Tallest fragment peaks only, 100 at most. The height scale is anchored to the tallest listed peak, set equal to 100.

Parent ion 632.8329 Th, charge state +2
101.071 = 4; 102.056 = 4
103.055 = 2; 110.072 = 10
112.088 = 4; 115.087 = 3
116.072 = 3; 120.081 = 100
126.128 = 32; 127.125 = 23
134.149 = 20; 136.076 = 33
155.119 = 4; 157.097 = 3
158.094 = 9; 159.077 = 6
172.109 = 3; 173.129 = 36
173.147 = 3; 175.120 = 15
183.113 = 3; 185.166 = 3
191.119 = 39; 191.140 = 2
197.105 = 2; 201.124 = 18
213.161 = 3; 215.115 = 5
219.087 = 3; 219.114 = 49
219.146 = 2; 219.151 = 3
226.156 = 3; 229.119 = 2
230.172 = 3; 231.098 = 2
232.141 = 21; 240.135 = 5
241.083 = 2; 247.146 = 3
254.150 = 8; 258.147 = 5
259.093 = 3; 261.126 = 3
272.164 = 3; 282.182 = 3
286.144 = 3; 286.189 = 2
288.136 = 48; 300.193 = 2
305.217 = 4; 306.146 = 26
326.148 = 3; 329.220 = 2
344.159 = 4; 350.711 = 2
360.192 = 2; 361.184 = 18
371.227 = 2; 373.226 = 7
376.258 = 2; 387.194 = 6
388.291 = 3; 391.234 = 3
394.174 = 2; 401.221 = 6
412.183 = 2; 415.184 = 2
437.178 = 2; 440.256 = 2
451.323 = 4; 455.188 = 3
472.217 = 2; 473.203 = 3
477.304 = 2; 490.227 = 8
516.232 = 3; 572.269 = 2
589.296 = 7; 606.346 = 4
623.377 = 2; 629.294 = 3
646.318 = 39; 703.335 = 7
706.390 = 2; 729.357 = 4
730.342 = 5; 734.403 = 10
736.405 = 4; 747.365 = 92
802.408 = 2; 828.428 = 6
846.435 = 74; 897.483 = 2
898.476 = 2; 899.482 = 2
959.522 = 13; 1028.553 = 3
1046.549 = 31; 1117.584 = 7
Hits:
* FASIVTGVEEGR (confidence 0.99)
Formula: C55H89N15O19
Calculated monoisotopic mass: 1263.6459 Da
Precursor error: +4.2 ppm
Share of listed intensity explained: 73%
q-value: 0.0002
Observed mass: 1263.651 Da
Peptide ends: one end was not made by the enzyme
Order taken from the database: none
Fragment matches:
  102.056 imm E
  112.088 imm R-NH3
  120.081 imm F
  157.097 GV internal
  158.094 y1-NH3
  159.077 AS internal
  173.129 SI-CO internal
  175.120 y1
  183.113 SI-H2O internal
  185.166 IV-CO internal
  191.119 a2
  201.124 SI internal
  213.161 IV internal
  215.115 y2-NH3
  219.114 b2
  229.119 VE internal
  231.098 EE-CO internal
  232.141 y2
  240.135 VTG-H2O internal
  241.083 EE-H2O internal
  258.147 VTG internal
  259.093 EE internal
  282.182 SIV-H2O internal
  288.136 b3-H2O
  300.193 SIV internal
  306.146 b3
  344.159 y3-NH3
  361.184 y3
  401.221 b4-H2O
  415.184 GVEE internal
  472.217 y4-H2O
  473.203 y4-NH3
  490.227 y4
  572.269 y5-NH3
  589.296 y5
  629.294 y6-NH3
  646.318 y6
  729.357 y7-H2O
  730.342 y7-NH3
  747.365 y7
  828.428 y8-H2O
  846.435 y8
  959.522 y9
  1046.549 y10
  1117.584 y11

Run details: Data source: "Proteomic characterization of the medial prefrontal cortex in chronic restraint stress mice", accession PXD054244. Sample organism: Mus musculus. Sample details: material: medial prefrontal cortex. Digestion enzyme: trypsin. Source instrument: Orbitrap Fusion Lumos.